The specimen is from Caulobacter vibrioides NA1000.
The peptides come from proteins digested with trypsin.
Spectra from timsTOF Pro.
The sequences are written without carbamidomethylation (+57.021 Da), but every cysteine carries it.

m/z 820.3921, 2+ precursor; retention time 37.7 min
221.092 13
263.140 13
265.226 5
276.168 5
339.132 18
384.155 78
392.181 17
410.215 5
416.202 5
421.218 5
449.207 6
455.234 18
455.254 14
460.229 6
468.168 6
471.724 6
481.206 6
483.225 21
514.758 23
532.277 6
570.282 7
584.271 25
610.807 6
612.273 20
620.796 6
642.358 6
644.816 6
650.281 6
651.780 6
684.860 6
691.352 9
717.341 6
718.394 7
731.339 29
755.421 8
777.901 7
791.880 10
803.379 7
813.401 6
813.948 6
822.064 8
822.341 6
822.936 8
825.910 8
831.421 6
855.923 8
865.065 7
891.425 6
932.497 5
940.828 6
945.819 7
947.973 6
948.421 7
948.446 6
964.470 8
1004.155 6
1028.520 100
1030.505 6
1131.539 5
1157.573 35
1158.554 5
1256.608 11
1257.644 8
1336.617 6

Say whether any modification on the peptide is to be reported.
No, none to report.

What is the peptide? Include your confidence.
1. GYYVEPTVFEGHNK, 0.99

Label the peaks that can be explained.
455.23 y4; 584.27 y5; 731.34 y6; 1028.52 y9; 514.76 y9^2; 1157.57 y10; 1256.61 y11; 791.88 y13^2; 221.09 b2; 384.16 b3; 483.23 b4; 612.27 b5; 813.40 y7-NH3; 570.28 y10-H2O^2; 891.43 b8-H2O; 263.14 YV internal; 392.18 YVE internal